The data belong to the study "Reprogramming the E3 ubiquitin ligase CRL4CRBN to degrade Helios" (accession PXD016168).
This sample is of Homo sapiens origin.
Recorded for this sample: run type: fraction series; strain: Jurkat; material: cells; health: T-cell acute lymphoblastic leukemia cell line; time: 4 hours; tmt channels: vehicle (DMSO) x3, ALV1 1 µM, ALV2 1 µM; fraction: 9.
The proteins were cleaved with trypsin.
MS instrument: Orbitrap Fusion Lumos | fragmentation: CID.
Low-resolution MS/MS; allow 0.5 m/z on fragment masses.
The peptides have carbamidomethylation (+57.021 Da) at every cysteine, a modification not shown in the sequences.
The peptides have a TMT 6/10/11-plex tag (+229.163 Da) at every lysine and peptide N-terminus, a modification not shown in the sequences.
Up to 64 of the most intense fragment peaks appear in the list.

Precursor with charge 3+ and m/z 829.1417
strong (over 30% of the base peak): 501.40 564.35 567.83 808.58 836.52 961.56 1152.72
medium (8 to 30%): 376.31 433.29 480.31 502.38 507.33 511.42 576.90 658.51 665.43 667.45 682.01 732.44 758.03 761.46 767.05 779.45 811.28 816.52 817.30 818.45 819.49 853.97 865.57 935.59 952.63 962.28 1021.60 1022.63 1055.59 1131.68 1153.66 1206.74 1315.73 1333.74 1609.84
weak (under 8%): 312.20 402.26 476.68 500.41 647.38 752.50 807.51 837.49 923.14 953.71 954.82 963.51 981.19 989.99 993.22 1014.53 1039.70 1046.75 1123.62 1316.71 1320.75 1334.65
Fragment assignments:
y1 376.31
y2 507.33
y3 564.35
y4 665.43
y5 779.45
y6 836.52
y7 935.59
y8 1022.63
y9 1123.62
y11 1333.74
y14++ 811.28
y18++ 993.22
b2 402.26
b3 501.40
b6 752.50
b7 865.57
b7++ 433.29
b8 952.63
b9 1039.70
b10 1152.72
b10++ 576.90
b12++ 682.01
b13++ 732.44
b16++ 853.97
b18++ 961.56
b19++ 989.99
b20++ 1055.59
y4-H2O 647.38
y5-H2O 761.46
y11-H2O 1315.73
y11-H2O++ 658.51
b9-H2O 1021.60
b10-H2O++ 567.83
b14-H2O++ 767.05
b15-H2O++ 816.52
b19-H2O++ 981.19
b20-H2O++ 1046.75
y11++ or a5 667.45
b3 isotope 502.38
y6 isotope 837.49
b8 isotope 953.71
b10 isotope 1153.66
y11 isotope 1334.65
Leading candidate: TAVPPGLSSLPLTSVGNTGMK, 99%
Mods: only the fixed ones
Monoisotopic mass: 2484.4027 Da
Matched intensity: 78%
Measured neutral mass: 2484.403 Da
Order not shown by the fragments: T1-A2, P4-G6, P11-L12